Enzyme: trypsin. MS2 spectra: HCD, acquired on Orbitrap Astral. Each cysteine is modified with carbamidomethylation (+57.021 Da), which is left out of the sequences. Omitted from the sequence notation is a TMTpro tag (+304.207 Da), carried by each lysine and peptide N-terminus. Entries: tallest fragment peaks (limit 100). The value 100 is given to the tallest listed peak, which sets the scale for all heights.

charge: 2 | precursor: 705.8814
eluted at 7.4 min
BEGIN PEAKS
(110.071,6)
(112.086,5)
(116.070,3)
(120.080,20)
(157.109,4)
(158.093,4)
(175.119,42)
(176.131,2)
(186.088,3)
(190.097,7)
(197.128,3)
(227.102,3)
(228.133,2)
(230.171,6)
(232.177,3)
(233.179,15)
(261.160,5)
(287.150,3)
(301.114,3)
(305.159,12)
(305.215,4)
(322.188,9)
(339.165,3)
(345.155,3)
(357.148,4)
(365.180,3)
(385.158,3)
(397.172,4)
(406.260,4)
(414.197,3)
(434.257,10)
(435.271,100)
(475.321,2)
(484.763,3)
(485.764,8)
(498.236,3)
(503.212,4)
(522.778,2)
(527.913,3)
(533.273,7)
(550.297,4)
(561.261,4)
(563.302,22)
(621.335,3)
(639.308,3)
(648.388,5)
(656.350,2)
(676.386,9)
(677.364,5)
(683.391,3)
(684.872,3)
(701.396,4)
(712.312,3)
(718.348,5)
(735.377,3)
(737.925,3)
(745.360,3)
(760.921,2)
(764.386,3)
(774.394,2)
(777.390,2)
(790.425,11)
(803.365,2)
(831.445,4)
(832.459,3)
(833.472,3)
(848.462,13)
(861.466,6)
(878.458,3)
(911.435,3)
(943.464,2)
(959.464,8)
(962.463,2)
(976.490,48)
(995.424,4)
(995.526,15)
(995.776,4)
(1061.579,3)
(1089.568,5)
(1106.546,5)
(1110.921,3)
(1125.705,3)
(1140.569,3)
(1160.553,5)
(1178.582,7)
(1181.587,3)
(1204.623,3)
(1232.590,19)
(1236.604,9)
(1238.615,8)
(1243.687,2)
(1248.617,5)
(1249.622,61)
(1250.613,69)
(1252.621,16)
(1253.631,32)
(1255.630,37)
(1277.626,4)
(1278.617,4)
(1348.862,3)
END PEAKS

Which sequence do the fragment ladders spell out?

The precursor at m/z 705.8814, charge 2+, has a neutral mass of 1409.748 Da.

y-ion series, C-terminus onward, starting at 19.018 (water plus a proton):
y1 175.119: +156.101 = R
y2 322.188: +147.069 = F
y3 435.271: +113.083 = L/I
y4 550.297: +115.026 = D
y5 621.335: +71.038 = A
y6 735.377: +114.042 = N
y7 848.462: +113.085 = L/I
From the end of the y ladder to the whole peptide (MH+): 562.29 = a gap consistent with E + E, after taking off the terminal +304.21

b ions: N-terminus first, starting mass one proton (1.007):
b1 434.257: +433.250 = E with the terminal +304.21
b2 563.302: +129.045 = E
b3 676.386: +113.084 = L/I
b4 790.425: +114.039 = N
b5 861.466: +71.041 = A
b6 976.490: +115.024 = D
b7 1089.568: +113.078 = L/I
Difference between MH+ less water and the last b ion: 303.18 = tentatively F + R, order unknown

For the matched peptide, EELNADLFR, the calculated mass is 1409.748 Da. The mass differences alone cannot distinguish L from I.

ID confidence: 99%
Peak assignments: 175.119 is y1, 322.188 is y2, 435.271 is y3, 550.297 is y4, 621.335 is y5, 735.377 is y6, 848.462 is y7, 434.257 is b1, 563.302 is b2, 676.386 is b3, 790.425 is b4, 861.466 is b5, 976.490 is b6, 1089.568 is b7, 157.109 is y1-H2O, 158.093 is y1-NH3, 305.159 is y2-NH3, 533.273 is y4-NH3, 718.348 is y6-NH3, 959.464 is b6-NH3, 406.260 is a1, 648.388 is a3, 833.472 is a5, 1061.579 is a7, 186.088 is internal-NA, 228.133 is internal-LN, 261.160 is internal-LF, 301.114 is internal-NAD, 414.197 is internal-LNAD, 112.086 is R-NH3 immonium, 120.080 is F immonium, 305.215 is whole tag